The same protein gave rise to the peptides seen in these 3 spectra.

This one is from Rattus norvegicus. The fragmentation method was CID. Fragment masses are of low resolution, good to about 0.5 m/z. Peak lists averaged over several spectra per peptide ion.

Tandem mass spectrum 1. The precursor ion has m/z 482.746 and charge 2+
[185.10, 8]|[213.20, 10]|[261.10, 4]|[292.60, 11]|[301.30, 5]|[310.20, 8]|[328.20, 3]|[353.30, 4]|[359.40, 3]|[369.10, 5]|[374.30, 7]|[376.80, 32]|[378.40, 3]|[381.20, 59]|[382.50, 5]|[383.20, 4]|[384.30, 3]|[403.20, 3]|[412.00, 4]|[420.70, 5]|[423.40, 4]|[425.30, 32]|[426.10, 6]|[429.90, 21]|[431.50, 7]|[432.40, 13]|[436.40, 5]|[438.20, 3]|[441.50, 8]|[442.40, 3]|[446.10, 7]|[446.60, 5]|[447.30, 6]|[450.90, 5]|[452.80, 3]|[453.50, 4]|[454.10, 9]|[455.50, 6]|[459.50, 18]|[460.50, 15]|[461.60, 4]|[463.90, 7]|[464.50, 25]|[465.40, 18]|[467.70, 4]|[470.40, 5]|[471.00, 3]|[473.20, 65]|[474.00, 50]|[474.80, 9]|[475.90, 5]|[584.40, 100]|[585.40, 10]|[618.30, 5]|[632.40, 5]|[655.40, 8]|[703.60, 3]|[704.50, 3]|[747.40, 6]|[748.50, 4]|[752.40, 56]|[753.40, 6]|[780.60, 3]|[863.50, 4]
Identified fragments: {"185.10": "a2", "213.20": "b2", "292.60": "y6^2+", "310.20": "b3", "353.30": "a4", "376.80": "y8^2+", "381.20": "b4", "425.30": "y9^2+", "584.40": "y6", "585.40": "y6 isotope", "632.40": "b7", "655.40": "y7", "752.40": "y8", "753.40": "y8 isotope"}
Rank 1: DPPAPGPASR
Conf.: firm
Next best: -

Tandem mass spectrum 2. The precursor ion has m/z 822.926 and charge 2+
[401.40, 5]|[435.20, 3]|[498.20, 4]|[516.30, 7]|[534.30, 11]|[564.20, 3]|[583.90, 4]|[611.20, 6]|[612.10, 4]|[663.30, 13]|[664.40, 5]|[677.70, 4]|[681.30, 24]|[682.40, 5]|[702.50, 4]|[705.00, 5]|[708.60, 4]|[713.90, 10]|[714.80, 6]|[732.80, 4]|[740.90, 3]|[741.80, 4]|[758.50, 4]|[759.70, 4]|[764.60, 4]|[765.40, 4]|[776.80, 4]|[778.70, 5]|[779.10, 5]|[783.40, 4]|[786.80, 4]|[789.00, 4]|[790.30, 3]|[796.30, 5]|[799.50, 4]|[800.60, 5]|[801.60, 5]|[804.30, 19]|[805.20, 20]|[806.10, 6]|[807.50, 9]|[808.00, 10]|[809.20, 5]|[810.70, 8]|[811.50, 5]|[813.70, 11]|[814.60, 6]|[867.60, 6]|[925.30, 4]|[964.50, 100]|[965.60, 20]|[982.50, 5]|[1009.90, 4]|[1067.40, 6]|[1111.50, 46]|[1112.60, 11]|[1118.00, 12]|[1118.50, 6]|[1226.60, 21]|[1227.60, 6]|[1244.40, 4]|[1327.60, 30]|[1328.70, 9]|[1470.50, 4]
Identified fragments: {"401.40": "y3", "516.30": "b5-H2O", "534.30": "b5", "663.30": "b6-H2O", "681.30": "b6", "682.40": "b6 isotope", "713.90": "y12^2+", "813.70": "precursor-H2O^2+", "867.60": "y7", "964.50": "y8", "965.60": "y8 isotope", "1111.50": "y9", "1112.60": "y9 isotope", "1226.60": "y10", "1227.60": "y10 isotope", "1244.40": "b11", "1327.60": "y11", "1328.70": "y11 isotope"}
Rank 1: FAVTDFPSCYLLLR
Conf.: firm
Next best: -

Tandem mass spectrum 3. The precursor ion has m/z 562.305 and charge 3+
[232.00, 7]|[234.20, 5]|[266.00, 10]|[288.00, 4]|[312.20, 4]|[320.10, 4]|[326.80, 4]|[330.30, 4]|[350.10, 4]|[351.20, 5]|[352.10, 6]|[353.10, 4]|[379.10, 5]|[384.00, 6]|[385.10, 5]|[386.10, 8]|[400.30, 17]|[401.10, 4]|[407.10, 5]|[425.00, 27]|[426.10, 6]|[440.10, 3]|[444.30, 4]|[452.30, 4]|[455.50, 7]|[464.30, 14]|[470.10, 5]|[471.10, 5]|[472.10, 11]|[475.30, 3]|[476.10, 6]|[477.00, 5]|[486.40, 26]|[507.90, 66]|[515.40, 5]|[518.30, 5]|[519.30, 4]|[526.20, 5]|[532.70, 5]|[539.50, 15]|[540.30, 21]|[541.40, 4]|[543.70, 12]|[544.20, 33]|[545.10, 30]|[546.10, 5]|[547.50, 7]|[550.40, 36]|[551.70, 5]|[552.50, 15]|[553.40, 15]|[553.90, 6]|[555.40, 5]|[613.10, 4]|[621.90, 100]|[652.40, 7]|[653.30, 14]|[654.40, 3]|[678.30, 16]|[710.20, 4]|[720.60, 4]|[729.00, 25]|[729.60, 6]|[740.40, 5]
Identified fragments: {"330.30": "b3", "400.30": "y7^2+", "444.30": "y4", "464.30": "y8^2+", "486.40": "y13^3+", "507.90": "y9^2+", "515.40": "y5", "540.30": "b5-H2O", "541.40": "b5-H2O isotope", "621.90": "y11^2+", "652.40": "y6", "653.30": "b6-H2O", "654.40": "b6-H2O isotope", "678.30": "y12^2+", "729.00": "y13^2+"}
Rank 1: EVTLDLSQFHAVAVR
Conf.: firm
Next best: -

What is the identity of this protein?
Sulfhydryl oxidase 1 (Qsox1, Q6IUU3).

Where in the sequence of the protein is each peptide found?
EVTLDLSQFHAVAVR (205-219), FAVTDFPSCYLLLR (232-245), DPPAPGPASR (547-556).

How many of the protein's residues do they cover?
5% of the sequence (39 out of 750 residues).